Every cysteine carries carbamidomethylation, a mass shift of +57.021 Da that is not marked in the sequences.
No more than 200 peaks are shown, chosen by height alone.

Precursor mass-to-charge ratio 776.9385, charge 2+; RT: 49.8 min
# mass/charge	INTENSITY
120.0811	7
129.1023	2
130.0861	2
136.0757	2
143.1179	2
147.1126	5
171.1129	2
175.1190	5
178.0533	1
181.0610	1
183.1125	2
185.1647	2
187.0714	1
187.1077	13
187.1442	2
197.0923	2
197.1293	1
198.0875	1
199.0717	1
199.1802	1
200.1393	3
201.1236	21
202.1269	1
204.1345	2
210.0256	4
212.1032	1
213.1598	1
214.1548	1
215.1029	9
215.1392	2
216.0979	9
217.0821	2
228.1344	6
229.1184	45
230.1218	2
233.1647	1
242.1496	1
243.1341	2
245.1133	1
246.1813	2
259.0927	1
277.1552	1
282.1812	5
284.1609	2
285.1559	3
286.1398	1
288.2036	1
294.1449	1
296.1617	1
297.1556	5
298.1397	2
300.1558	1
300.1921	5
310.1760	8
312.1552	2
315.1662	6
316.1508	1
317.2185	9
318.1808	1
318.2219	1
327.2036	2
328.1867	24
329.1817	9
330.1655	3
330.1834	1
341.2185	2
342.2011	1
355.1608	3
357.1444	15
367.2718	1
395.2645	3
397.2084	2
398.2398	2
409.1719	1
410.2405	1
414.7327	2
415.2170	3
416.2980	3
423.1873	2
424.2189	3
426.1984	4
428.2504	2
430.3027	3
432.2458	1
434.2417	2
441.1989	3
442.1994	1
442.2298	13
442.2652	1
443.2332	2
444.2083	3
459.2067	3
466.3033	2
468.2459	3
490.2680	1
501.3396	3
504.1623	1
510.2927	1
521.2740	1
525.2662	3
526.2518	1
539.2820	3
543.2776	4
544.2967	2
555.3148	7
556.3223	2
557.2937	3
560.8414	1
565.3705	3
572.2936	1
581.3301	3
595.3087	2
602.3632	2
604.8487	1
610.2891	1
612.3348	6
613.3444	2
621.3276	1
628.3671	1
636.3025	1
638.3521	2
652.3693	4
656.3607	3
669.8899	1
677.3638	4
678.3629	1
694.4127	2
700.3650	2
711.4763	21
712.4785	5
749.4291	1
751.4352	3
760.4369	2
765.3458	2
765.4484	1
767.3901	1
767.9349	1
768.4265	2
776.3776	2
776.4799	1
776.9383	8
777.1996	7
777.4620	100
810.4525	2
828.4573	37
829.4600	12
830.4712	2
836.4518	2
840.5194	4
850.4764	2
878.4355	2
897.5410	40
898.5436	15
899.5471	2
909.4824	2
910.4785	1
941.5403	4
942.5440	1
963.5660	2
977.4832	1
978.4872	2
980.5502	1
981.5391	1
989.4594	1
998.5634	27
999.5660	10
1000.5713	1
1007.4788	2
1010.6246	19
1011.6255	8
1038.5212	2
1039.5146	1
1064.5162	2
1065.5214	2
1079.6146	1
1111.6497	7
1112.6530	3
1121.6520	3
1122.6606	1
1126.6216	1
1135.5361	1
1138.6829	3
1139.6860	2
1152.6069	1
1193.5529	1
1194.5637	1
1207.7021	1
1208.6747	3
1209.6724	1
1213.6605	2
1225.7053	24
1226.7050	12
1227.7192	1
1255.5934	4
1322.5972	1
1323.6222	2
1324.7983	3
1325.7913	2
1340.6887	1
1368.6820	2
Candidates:
- [Acetyl]-ATINIGIPEADRIK	near certain
Modifications: acetylation on the N-terminus
Error: +0.3 ppm
Matched intensity: 29%
Backbone bonds with an ion: 9 of 13
Protein: Protein MrgA (mrgA, P73321)
Location: 2-15
Species: Synechocystis sp.
Observed mass: 1551.862 Da
Order taken from the database: A1-T2, P8-E9, A10-D11, R12-I13
Assigned peaks: 129.10 = y1-H2O, 130.09 = y1-NH3, 147.11 = y1, 187.11 = a2, 197.09 = b2-H2O, 215.10 = b2, 285.16 = internal NIG, 298.14 = internal PEA, 300.19 = a3, 310.18 = b3-H2O, 328.19 = b3, 329.18 = internal TIN, 330.18 = internal TIN M+1, 397.21 = internal GIPE, 398.24 = internal INIG, 414.73 = y7²⁺, 416.30 = y3, 424.22 = b4-H2O, 442.23 = b4, 442.27 = internal TINI, 443.23 = b4 M+1, 555.31 = b5, 556.32 = b5 M+1, 595.31 = b6-NH3, 602.36 = y5, 612.33 = b6, 669.89 = y12²⁺, 767.93 = parent-H2O²⁺, 768.43 = parent-NH3²⁺, 776.94 = parent²⁺, 810.45 = y7-H2O, 828.46 = y7, 829.46 = y7 M+1, 941.54 = y8, 942.54 = y8 M+1, 980.55 = y9-H2O, 981.54 = y9-NH3, 998.56 = y9, 999.57 = y9 M+1, 1000.57 = y9 M+2, 1111.65 = y10, 1112.65 = y10 M+1, 1208.67 = y11-NH3, 1209.67 = y11-NH3 M+1
Apparently also in the isolation window: VLQSYLTYQAVLR (2+), giving 175.12 = y1, 213.16 = b2, 288.20 = y2, 341.22 = b3, 428.25 = b4, 749.43 = y6, 850.48 = y7, 963.57 = y8, 1126.62 = y9, 1213.66 = y10

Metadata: In terms of species, the sample is from Synechocystis sp. PCC 6803 substr. GT-I. Recorded for this sample: strain: PCC 6803 substrain GT-I; material: cells; medium: BG-11; setting: turbidostat photobioreactor, artificial day-night light regime, 7% CO2. The proteins underwent trypsin digestion. Run on Q Exactive HF, fragmented with HCD.